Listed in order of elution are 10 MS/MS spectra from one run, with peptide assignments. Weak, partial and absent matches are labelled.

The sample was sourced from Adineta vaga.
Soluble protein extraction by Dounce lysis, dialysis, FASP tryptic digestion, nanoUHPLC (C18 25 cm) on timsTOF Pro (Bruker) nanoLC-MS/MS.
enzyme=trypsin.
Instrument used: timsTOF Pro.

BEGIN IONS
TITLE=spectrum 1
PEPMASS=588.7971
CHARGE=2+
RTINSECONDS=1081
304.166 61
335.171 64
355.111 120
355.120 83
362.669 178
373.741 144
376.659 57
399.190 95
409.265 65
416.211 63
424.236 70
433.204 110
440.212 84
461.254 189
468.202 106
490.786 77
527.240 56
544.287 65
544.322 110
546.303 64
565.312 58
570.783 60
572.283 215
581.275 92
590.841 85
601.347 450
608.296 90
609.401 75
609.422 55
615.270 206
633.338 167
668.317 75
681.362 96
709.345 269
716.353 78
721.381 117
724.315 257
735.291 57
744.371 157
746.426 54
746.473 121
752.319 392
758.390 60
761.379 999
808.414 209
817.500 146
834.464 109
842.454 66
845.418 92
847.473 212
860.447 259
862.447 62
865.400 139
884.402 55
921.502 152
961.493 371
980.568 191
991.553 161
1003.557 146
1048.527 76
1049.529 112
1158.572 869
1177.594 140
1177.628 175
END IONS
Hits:
  QSTVC(+57.02)GHLFK (99%)
Modified residues: carbamidomethylation on C5 | Formula: C51H81N15O15S | Monoisotopic mass: 1175.5757 Da | Share of listed intensity explained: 33% | Bond coverage: 6 of 9 | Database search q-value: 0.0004
Peaks accounted for: 355.120 internal C(+57.02)GH | 376.659 b7-H2O^2 | 399.190 b4-NH3 | 416.211 b4 | 433.204 b8-H2O^2 | 468.202 internal C(+57.02)GHL | 544.322 y4 | 601.347 y5 | 752.319 b7-H2O | 761.379 y6 | 860.447 y7 | 865.400 b8-H2O | 961.493 y8 | 1048.527 y9

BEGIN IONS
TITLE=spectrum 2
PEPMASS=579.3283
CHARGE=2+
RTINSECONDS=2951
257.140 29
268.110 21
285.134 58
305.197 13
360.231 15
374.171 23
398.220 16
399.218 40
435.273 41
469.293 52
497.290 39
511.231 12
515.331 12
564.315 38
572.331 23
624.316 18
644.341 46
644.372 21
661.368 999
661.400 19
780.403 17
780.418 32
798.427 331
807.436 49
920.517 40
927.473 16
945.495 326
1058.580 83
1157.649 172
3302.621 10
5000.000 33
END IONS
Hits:
  VIFHPEFLR (99%)
Modified residues: none | Formula: C57H84N14O12 | Monoisotopic mass: 1156.6393 Da | Share of listed intensity explained: 87% | Bond coverage: 6 of 8 | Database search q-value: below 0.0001
Peaks accounted for: 257.140 internal FH-CO | 285.134 internal FH | 360.231 b3 | 374.171 internal PEF | 398.220 internal IFH | 435.273 y3 | 469.293 a4 | 497.290 b4 | 511.231 internal FHPE | 564.315 y4 | 644.341 y5-NH3 | 661.368 y5 | 780.418 y6-H2O | 798.427 y6 | 945.495 y7 | 1058.580 y8 | 1157.649 precursor

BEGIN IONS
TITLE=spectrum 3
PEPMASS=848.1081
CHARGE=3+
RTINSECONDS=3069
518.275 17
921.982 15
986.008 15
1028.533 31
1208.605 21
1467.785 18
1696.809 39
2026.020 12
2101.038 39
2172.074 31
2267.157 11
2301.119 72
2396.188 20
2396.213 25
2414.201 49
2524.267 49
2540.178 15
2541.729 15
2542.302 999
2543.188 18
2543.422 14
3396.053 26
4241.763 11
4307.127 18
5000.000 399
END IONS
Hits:
  KLEAMETNVVQYRPHIDELEK (90%)
Modified residues: none | Formula: C111H180N30O36S | Monoisotopic mass: 2541.2897 Da | Share of listed intensity explained: 62% | Bond coverage: 6 of 20 | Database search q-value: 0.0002
Peaks accounted for: 2101.038 y17 | 2172.074 y18 | 2267.157 b19 | 2301.119 y19 | 2396.188 b20 | 2414.201 y20 | 2542.302 precursor

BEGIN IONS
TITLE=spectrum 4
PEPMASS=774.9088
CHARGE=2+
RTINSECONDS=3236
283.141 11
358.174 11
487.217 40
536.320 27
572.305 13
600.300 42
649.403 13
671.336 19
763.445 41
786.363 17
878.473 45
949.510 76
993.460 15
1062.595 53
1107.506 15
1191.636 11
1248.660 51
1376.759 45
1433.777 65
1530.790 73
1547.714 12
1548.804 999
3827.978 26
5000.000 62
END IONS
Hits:
  DGKGELADNITFIR (99%)
Modified residues: none | Formula: C67H109N19O23 | Monoisotopic mass: 1547.7944 Da | Share of listed intensity explained: 89% | Bond coverage: 10 of 13 | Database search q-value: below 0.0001
Peaks accounted for: 283.141 b3-H2O | 358.174 b4 | 487.217 b5 | 536.320 y4 | 572.305 a6 | 600.300 b6 | 649.403 y5 | 671.336 b7 | 763.445 y6 | 786.363 b8 | 878.473 y7 | 949.510 y8 | 1062.595 y9 | 1191.636 y10 | 1248.660 y11 | 1376.759 y12 | 1433.777 y13 | 1548.804 precursor

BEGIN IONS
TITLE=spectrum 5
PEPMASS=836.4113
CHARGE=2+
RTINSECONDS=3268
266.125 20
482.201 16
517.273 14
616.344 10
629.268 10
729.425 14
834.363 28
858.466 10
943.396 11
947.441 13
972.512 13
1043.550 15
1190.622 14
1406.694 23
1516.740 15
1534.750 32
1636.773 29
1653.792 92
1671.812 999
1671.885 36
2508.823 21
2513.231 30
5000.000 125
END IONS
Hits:
  HQTDFANELVNLDR (90%)
Modified residues: none | Formula: C71H110N22O25 | Monoisotopic mass: 1670.8012 Da | Share of listed intensity explained: 76% | Bond coverage: 9 of 13 | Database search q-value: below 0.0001
Peaks accounted for: 266.125 b2 | 482.201 b4 | 517.273 y4 | 616.344 y5 | 629.268 b5 | 729.425 y6 | 858.466 y7 | 943.396 b8 | 972.512 y8 | 1043.550 y9 | 1190.622 y10 | 1406.694 y12 | 1516.740 y13-H2O | 1534.750 y13 | 1671.812 precursor

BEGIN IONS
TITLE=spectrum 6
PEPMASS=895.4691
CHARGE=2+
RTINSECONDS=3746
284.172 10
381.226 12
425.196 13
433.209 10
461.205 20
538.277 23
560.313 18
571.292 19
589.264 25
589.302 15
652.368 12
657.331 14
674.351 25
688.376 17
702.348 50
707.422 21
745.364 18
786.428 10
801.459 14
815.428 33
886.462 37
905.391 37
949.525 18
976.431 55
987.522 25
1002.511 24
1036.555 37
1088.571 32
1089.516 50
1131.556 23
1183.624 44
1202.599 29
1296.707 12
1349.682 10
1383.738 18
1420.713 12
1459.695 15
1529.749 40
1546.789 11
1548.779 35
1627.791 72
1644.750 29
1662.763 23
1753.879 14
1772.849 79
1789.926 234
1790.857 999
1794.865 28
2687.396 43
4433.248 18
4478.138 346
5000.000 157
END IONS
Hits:
  LQQANFTGELQSALNR (90%)
Modified residues: none | Formula: C76H124N24O26 | Monoisotopic mass: 1788.9119 Da | Share of listed intensity explained: 15% | Bond coverage: 8 of 15 | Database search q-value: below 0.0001
Peaks accounted for: 560.313 y5 | 688.376 y6 | 801.459 y7 | 886.462 precursor-H2O^2 | 987.522 y9 | 1088.571 y10 | 1349.682 y12 | 1420.713 y13 | 1548.779 y14 | 1789.926 precursor

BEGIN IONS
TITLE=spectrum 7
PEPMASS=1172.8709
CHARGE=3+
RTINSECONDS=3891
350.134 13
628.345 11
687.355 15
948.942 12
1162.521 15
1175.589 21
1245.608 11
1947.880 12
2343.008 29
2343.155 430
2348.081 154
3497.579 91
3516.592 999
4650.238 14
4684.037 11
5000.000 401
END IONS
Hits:
  EGYVTPIKDQGQC(+57.02)GSC(+57.02)WAFSATGSLEGQHFAK (60%)
Peaks accounted for: 350.134 b3 | 687.355 y6 | 948.942 y17^2 | 1245.608 y12 | 2343.008 b21 | 3516.592 precursor

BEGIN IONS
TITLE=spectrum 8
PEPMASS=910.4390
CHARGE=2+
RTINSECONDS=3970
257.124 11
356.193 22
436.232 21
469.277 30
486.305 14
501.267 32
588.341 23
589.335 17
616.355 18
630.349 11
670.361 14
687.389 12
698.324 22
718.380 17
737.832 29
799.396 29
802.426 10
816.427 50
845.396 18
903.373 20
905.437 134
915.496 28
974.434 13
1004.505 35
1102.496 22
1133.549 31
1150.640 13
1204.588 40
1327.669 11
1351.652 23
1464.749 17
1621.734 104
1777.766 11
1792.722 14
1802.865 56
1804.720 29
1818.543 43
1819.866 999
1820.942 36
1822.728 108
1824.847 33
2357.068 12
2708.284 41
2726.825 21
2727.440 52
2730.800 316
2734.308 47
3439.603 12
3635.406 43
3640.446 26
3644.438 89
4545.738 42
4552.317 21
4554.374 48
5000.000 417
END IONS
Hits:
  VVFKDEQEFFDFNR (90%)
Modified residues: none | Formula: C85H118N20O25 | Monoisotopic mass: 1818.8577 Da | Share of listed intensity explained: 37% | Bond coverage: 8 of 13 | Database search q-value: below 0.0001
Peaks accounted for: 436.232 y3 | 589.335 b5 | 698.324 y5 | 718.380 b6 | 737.832 y11^2 | 845.396 y6 | 974.434 y7 | 1102.496 y8 | 1621.734 y12 | 1819.866 precursor

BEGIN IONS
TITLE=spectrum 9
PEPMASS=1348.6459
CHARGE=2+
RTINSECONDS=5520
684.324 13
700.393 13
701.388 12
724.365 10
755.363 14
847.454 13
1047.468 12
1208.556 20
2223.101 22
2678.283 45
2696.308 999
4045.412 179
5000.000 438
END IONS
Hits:
  AEEGSPLAEYINTINSC(+57.02)FPEEVVK (90%)
Modified residues: carbamidomethylation on C17 | Formula: C118H182N28O42S | Monoisotopic mass: 2695.2687 Da | Share of listed intensity explained: 6% | Bond coverage: 7 of 23 | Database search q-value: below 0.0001
Peaks accounted for: 684.324 b7 | 700.393 y6 | 755.363 b8 | 847.454 y7 | 1047.468 b10 | 1208.556 y10 | 2223.101 y19

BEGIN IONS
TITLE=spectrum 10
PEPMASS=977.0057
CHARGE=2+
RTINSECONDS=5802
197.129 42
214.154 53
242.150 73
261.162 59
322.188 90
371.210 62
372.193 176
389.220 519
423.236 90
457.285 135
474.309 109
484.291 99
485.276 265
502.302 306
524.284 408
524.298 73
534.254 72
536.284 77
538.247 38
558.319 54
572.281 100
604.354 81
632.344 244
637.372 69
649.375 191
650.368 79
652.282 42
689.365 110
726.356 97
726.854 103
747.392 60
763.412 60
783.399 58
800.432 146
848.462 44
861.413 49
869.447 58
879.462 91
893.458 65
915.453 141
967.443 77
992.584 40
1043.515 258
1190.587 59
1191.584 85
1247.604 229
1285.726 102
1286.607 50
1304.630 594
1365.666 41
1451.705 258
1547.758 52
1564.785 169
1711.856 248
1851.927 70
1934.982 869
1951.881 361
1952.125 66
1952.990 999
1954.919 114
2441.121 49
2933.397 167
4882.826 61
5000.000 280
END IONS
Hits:
  QLFLFGGFQDYITTFR (99%)
Modified residues: none | Formula: C95H133N21O24 | Monoisotopic mass: 1951.9832 Da | Share of listed intensity explained: 66% | Bond coverage: 13 of 15 | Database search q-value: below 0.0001
Peaks accounted for: 214.154 a2 | 242.150 b2 | 261.162 internal LF | 322.188 y2 | 371.210 b3-H2O | 372.193 b3-NH3 | 389.220 b3 | 423.236 y3 | 474.309 a4 | 484.291 b4-H2O | 485.276 b4-NH3 | 502.302 b4 | 524.284 y4 | 632.344 b5-NH3 | 637.372 y5 | 649.375 b5 | 689.365 b6-NH3 | 726.356 y12^2 | 726.854 y12^2 iso1 | 763.412 b7 | 783.399 y6-NH3 | 800.432 y6 | 893.458 b8-NH3 | 915.453 y7 | 1043.515 y8 | 1190.587 y9 | 1191.584 y9 iso1 | 1247.604 y10 | 1286.607 y11-H2O | 1304.630 y11 | 1451.705 y12 | 1547.758 y13-NH3 | 1564.785 y13 | 1711.856 y14 | 1952.990 precursor